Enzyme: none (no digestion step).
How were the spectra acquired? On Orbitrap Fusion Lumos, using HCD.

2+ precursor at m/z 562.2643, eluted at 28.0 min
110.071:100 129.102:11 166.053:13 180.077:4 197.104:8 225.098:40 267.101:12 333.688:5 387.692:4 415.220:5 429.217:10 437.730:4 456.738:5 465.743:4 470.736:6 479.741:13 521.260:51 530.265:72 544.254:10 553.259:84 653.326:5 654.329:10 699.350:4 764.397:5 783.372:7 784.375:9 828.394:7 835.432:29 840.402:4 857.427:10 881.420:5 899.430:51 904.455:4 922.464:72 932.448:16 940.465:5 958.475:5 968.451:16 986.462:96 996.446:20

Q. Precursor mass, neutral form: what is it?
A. 1122.514 Da, the result of (m/z minus 1.00728) times 2.

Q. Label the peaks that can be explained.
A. 166.053 [y1+], 267.101 [y2+], 699.350 [y5+], 828.394 [y6+], 899.430 [y7+], 986.462 [y8+], 225.098 [b2+], 857.427 [b7+], 429.217 [b7++], 958.475 [b8+], 479.741 [b8++], 764.397 [y6-CH4SO+], 835.432 [y7-CH4SO+], 881.420 [y7-H2O+], 922.464 [y8-CH4SO+], 968.451 [y8-H2O+], 840.402 [b7-NH3+], 940.465 [b8-H2O+], 470.736 [b8-H2O++], 197.104 [a2+], 530.265 [p-CH4SO++], 553.259 [p-H2O++], 110.071 [H immonium]

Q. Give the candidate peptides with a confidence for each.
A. HSAERLYTM[+15.9949]
Match confidence: high
Other candidates: none close

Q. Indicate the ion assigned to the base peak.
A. The m/z 110.071 peak is H immonium, meaning the immonium ion of histidine.

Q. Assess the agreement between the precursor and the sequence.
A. theoretical_mz=562.2637; error=+1.1 ppm.